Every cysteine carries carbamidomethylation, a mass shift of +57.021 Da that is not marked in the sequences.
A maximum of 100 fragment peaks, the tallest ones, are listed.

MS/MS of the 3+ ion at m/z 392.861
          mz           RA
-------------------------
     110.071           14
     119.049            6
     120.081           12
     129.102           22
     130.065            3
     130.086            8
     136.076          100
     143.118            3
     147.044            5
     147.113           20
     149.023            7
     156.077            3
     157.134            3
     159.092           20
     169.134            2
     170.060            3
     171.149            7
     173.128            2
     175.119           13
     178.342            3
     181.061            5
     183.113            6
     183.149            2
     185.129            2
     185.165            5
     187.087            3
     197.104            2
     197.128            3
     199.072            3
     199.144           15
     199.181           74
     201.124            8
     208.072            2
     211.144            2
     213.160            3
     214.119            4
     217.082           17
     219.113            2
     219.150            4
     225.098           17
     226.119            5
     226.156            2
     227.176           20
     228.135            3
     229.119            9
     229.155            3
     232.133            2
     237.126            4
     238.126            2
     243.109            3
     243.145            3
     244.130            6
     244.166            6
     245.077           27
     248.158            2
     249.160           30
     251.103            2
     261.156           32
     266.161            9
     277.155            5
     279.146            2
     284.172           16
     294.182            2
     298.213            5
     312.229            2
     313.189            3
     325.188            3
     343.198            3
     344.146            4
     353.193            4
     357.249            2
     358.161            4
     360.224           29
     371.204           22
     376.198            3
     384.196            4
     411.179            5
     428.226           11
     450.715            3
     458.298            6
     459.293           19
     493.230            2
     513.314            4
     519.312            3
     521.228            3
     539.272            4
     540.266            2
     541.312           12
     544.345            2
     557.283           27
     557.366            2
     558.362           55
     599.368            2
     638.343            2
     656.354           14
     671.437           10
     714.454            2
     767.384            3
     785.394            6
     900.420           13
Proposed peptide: YIDEVWSHK (secure, 99%)
Chemical formula: C55H77N13O16 | Monoisotopic mass: 1175.5611 Da | Matched intensity: 39% | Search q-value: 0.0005 | Measured neutral mass: 1175.561 Da | Peptide ends: one end was not made by the enzyme | Order taken from the database: Y1-I2
Interpreted peaks: H immonium 110.071, y1-H2O 129.102, y1-NH3 130.086, Y immonium 136.076, y1 147.113, W immonium 159.092, a2 249.160, y2-H2O 266.161, b2 277.155, y4++ 279.146, y2 284.172, int DEV 344.146, y3-H2O 353.193, int IDE 358.161, y3 371.204, y6-H2O++ 384.196, int WSH 411.179, y7++ 450.715, a4 493.230, b4 521.228, y4-H2O 539.272, y4 557.283, y5-H2O 638.343, y5 656.354, y6-H2O 767.384, y6 785.394, y7 900.420

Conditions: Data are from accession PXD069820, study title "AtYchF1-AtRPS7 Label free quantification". The sample analysed here came from Arabidopsis thaliana. The proteins were cleaved with trypsin. The instrument in this experiment was Orbitrap Fusion Lumos; ions were fragmented by HCD.